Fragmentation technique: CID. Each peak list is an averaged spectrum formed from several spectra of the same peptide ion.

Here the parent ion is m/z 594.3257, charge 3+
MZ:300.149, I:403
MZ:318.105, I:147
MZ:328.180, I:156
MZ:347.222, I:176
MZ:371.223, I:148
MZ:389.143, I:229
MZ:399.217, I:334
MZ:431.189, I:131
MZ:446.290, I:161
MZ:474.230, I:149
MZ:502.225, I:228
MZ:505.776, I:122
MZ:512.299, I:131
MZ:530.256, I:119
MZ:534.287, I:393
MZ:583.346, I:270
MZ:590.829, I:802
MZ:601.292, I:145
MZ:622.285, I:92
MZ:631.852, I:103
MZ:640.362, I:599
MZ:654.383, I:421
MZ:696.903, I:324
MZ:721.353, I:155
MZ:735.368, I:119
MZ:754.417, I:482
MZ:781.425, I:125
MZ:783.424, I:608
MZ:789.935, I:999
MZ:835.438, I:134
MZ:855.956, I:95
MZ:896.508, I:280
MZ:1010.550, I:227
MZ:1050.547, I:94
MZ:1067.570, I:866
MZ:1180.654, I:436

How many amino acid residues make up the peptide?
Its length is 17 residues.

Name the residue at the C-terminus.
The residue is lysine (K).

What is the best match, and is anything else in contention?
1. AMADLVLGNLEAHVLSK | 99%

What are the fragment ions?
300.149 = internal ADL; 318.105 = internal MAD; 328.180 = internal DLV; 347.222 = y3; 389.143 = b4; 399.217 = internal ADLV; 431.189 = internal MADL; 446.290 = y4; 474.230 = a5; 502.225 = b5; 505.776 = y9^2; 534.287 = y10^2; 583.346 = y5; 590.829 = y11^2; 601.292 = b6; 631.852 = y12-NH3^2; 640.362 = y12^2; 654.383 = y6; 696.903 = y13^2; 754.417 = y14^2; 781.425 = y15-NH3^2; 783.424 = y7; 789.935 = y15^2; 896.508 = y8; 1010.550 = y9; 1050.547 = y10-NH3; 1067.570 = y10; 1180.654 = y11